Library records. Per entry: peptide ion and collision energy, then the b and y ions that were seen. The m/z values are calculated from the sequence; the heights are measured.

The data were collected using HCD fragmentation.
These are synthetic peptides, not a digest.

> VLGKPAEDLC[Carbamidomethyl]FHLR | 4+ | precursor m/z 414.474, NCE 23
175.119=2.2 [y1],213.135=1.0 [y3²⁺],213.160=10.3 [b2],286.669=1.1 [y4²⁺],288.203=2.1 [y2],366.684=3.5 [y5²⁺],419.873=21.1 [y10³⁺],423.226=5.2 [y6²⁺],425.262=3.7 [y3],462.571=3.6 [y11³⁺],
480.740=3.8 [y7²⁺],481.578=58.8 [y12³⁺],519.273=100.0 [y13³⁺],545.261=3.7 [y8²⁺],572.330=5.6 [y4],580.779=3.6 [y9²⁺],629.306=94.5 [y10²⁺],693.353=1.2 [y11²⁺],721.864=2.8 [y12²⁺],732.361=3.9 [y5],
845.445=1.4 [y6],960.472=1.2 [y7],1089.515=1.1 [y8]

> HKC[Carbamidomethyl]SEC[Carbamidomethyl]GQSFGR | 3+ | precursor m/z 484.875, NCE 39
175.119=35.4 [y1],232.140=32.8 [y2],266.161=18.5 [b2],379.209=39.7 [y3],401.652=9.8 [b6²⁺],466.241=100.0 [y4],594.299=21.0 [y5],642.266=17.3 [b5],651.321=57.2 [y6],811.352=21.0 [y7]

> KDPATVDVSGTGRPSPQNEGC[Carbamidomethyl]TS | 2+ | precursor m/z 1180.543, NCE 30
244.129=14.1 [b2],412.219=14.1 [b4],513.267=8.5 [b5],612.335=22.0 [b6],727.362=36.2 [b7],826.430=20.3 [b8],847.429=5.3 [b17²⁺],892.346=22.9 [y8],904.450=7.5 [b18²⁺],913.463=8.3 [b9],
968.972=21.7 [b19²⁺],1058.982=100.0 [y21²⁺],1076.431=24.0 [y10],1077.498=16.3 [b21²⁺],1116.495=12.5 [y22²⁺],1128.021=19.4 [b22²⁺],1284.654=13.2 [b13],1289.554=9.1 [y12],1447.623=8.5 [y14],1534.655=8.2 [y15]

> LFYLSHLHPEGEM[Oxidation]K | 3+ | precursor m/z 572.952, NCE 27
147.113=1.7 [y1],261.160=31.9 [b2],294.148=5.8 [y2],353.657=12.4 [y6²⁺],381.203=0.1 [b6²⁺],422.187=1.6 [y7²⁺],423.191=0.2 [y3],424.223=8.5 [b3],478.729=1.5 [y8²⁺],480.212=3.3 [y4],
506.274=2.3 [b8²⁺],537.307=0.6 [b4],547.258=7.9 [y9²⁺],554.801=0.1 [b9²⁺],590.774=29.7 [y10²⁺],609.255=1.2 [y5],619.322=0.4 [b10²⁺],647.316=30.5 [y11²⁺],706.308=15.6 [y6],712.354=2.3 [b12²⁺],
728.848=100.0 [y12²⁺],761.398=1.8 [b6],785.872=0.6 [b13²⁺],802.382=21.7 [y13²⁺],843.367=4.7 [y7],874.482=1.0 [b7],956.451=2.1 [y8],1011.541=1.9 [b8],1093.510=0.5 [y9],1180.542=0.9 [y10]

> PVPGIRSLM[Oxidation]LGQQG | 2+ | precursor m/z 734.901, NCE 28
197.128=30.3 [b2],204.098=17.1 [y2],294.181=0.6 [b3],332.156=2.5 [y3],351.203=0.6 [b4],354.214=0.2 [b7²⁺],389.178=4.2 [y4],464.287=0.9 [b5],502.262=4.0 [y5],540.815=0.4 [b10²⁺],
569.326=0.4 [b11²⁺],588.314=0.2 [y11²⁺],633.355=3.2 [b12²⁺],636.840=100.0 [y12²⁺],649.297=1.7 [y6],686.374=2.5 [y13²⁺],697.385=5.4 [b13²⁺],707.420=0.9 [b7],820.504=3.1 [b8],849.413=0.6 [y8],
967.539=3.8 [b9],1005.515=2.7 [y9],1080.623=4.0 [b10],1118.599=0.6 [y10],1137.645=3.3 [b11],1175.620=2.0 [y11],1265.703=6.5 [b12],1272.673=39.1 [y12],1371.741=0.6 [y13]

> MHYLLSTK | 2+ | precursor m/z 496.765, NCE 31
147.113=15.6 [y1],248.160=12.7 [y2],269.107=97.3 [b2],273.131=3.1 [b4²⁺],335.193=22.6 [y3],431.245=90.6 [y7²⁺],432.170=23.4 [b3],448.277=14.5 [y4],545.254=10.1 [b4],561.361=22.9 [y5],
658.338=7.0 [b5],724.424=100.0 [y6],745.370=2.9 [b6],861.483=21.2 [y7]

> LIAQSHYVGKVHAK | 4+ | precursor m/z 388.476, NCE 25
147.113=12.0 [y1],218.150=5.8 [y2],227.175=15.7 [b2],355.209=4.4 [y3],369.735=3.0 [y7²⁺],418.563=10.1 [y11³⁺],442.242=100.0 [y12³⁺],454.277=8.2 [y4],479.937=13.9 [y13³⁺],519.796=9.0 [y9²⁺],
563.312=71.7 [y10²⁺],627.341=24.7 [y11²⁺],639.394=13.5 [y6],662.860=33.8 [y12²⁺],738.462=7.4 [y7],901.525=10.6 [y8]

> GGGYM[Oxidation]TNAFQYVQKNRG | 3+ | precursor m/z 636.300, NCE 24
115.050=2.0 [b2],172.072=4.3 [b3],335.135=9.6 [b4],346.183=3.0 [y3],351.206=1.8 [y6²⁺],432.738=3.4 [y7²⁺],474.278=2.6 [y4],482.170=11.5 [b5],496.767=3.5 [y8²⁺],570.301=13.1 [y9²⁺],
602.337=9.0 [y5],605.820=18.4 [y10²⁺],662.841=40.0 [y11²⁺],701.405=4.5 [y6],713.365=97.7 [y12²⁺],768.298=1.6 [b8],786.883=100.0 [y13²⁺],864.469=5.2 [y7],868.415=7.4 [y14²⁺],896.925=6.7 [y15²⁺],
992.527=2.0 [y8],1139.596=1.5 [y9]

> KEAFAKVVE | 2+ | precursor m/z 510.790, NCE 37
148.060=100.0 [y1],247.129=76.6 [y2],258.145=19.6 [b2],329.182=22.4 [b3],338.195=9.0 [b6²⁺],346.197=4.5 [y3],387.729=37.9 [b7²⁺],437.263=13.1 [b8²⁺],474.292=26.1 [y4],476.250=22.9 [b4],
545.329=32.4 [y5],547.287=74.9 [b5],675.382=80.0 [b6],692.398=10.4 [y6],763.435=24.8 [y7],774.451=50.9 [b7],873.519=4.9 [b8],892.477=16.8 [y8]

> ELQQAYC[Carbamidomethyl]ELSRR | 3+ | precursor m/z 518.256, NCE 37
175.119=33.9 [y1],209.630=1.1 [y3²⁺],243.134=4.7 [b2],266.172=9.5 [y4²⁺],330.693=7.2 [y5²⁺],331.220=0.8 [y2],371.193=1.7 [b3],410.708=34.8 [y6²⁺],418.252=3.5 [y3],492.240=60.8 [y7²⁺],
527.759=100.0 [y8²⁺],531.336=5.9 [y4],591.788=84.8 [y9²⁺],655.817=55.0 [y10²⁺],660.379=4.0 [y5],712.359=5.6 [y11²⁺],820.409=4.4 [y6],983.473=2.2 [y7],1054.510=1.9 [y8]

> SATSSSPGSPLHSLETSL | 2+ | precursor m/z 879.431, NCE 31
110.071=4.4 [imm H],132.102=4.5 [y1],159.076=22.1 [b2],219.134=18.3 [y2],260.124=21.9 [b3],320.182=8.6 [y3],347.156=9.6 [b4],434.188=3.0 [b5],449.224=1.8 [y4],521.220=5.4 [b6],
562.308=2.4 [y5],619.325=10.1 [y12²⁺],649.340=1.9 [y6],655.323=2.4 [b14²⁺],786.399=25.7 [y7],899.483=2.1 [y8],972.463=1.4 [b11],996.536=24.2 [y9],1083.568=7.4 [y10],1109.522=2.3 [b12],
1140.589=13.4 [y11],1196.554=3.1 [b13],1237.642=100.0 [y12],1309.638=5.4 [b14],1324.674=18.9 [y13],1411.706=11.9 [y14],1438.681=10.9 [b15],1498.738=7.8 [y15],1539.729=1.7 [b16],1599.786=2.5 [y16]

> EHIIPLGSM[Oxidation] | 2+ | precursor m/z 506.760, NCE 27
166.053=94.0 [y1],253.085=49.3 [y2],267.109=32.5 [b2],295.668=1.5 [b5²⁺],310.107=37.5 [y3],352.211=1.0 [b6²⁺],380.193=95.2 [b3],380.721=1.5 [b7²⁺],423.191=5.7 [y4],424.237=1.0 [b8²⁺],
493.277=95.1 [b4],520.244=100.0 [y5],590.330=10.0 [b5],633.328=3.2 [y6],703.414=22.7 [b6],746.412=0.7 [y7],760.435=22.3 [b7],847.467=26.4 [b8]

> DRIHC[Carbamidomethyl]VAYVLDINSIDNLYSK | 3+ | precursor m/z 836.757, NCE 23
147.113=4.3 [y1],234.145=21.1 [y2],341.658=3.1 [b5²⁺],391.192=7.6 [b6²⁺],397.208=19.4 [y3],426.711=24.3 [b7²⁺],508.243=56.0 [b8²⁺],510.292=3.9 [y4],522.278=4.4 [b4],527.264=1.9 [y9²⁺],
557.777=75.5 [b9²⁺],583.806=4.9 [y10²⁺],614.319=29.0 [b10²⁺],624.335=7.8 [y5],641.320=1.8 [y11²⁺],671.832=100.0 [b11²⁺],682.309=1.9 [b5],697.862=4.8 [y12²⁺],728.374=36.0 [b12²⁺],739.362=23.9 [y6],
747.396=0.9 [y13²⁺],781.377=4.7 [b6],785.396=28.7 [b13²⁺],828.912=21.5 [b14²⁺],828.928=21.5 [y14²⁺],852.446=24.3 [y7],885.454=3.0 [b15²⁺],939.478=30.3 [y8],942.967=4.8 [b16²⁺],999.989=4.2 [b17²⁺],
1015.478=8.7 [b8],1053.521=53.0 [y9],1056.531=10.8 [b18²⁺],1114.546=9.2 [b9],1138.062=6.4 [b19²⁺],1166.605=12.2 [y10],1181.578=0.9 [b20²⁺],1227.630=3.7 [b10],1281.632=21.8 [y11],1342.657=4.4 [b11],
1394.716=12.0 [y12],1493.785=2.2 [y13]